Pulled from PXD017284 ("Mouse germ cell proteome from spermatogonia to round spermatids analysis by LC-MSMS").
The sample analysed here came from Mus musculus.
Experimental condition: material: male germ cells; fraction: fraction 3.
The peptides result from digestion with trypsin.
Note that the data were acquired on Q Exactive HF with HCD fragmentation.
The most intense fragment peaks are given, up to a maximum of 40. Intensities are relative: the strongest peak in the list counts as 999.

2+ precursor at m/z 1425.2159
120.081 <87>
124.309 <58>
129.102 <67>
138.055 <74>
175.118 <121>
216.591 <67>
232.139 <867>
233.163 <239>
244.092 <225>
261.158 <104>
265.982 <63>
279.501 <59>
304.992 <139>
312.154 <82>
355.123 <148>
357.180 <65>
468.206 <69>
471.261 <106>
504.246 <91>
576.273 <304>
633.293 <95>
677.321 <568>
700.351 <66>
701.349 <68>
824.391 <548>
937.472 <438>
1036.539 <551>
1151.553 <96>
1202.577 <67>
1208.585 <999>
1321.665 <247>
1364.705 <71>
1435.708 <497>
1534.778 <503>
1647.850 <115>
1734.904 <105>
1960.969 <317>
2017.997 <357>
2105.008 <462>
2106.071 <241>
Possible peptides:
  LFENQLSGPESIVNIGDVLFTGTADGR [very high]
Modifications: none; Formula: C125H197N33O43; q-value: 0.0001; Source protein: Adipocyte plasma membrane-associated protein (Apmap, Q9D7N9); Residues: 93-119; Residues the ladder does not order: L1-F2, E3-N4, Q5-S7, P9-E10, G22-D25
Marked peaks: {"175.118": "y1", "232.139": "y2", "576.273": "y6", "677.321": "y7", "824.391": "y8", "937.472": "y9", "1036.539": "y10", "1151.553": "y11", "1208.585": "y12", "1321.665": "y13", "1435.708": "y14", "1534.778": "y15", "1647.850": "y16", "1734.904": "y17", "1960.969": "y19", "2017.997": "y20", "261.158": "b2", "504.246": "b4", "1202.577": "b11", "233.163": "a2", "244.092": "int EN", "120.081": "immonium F"}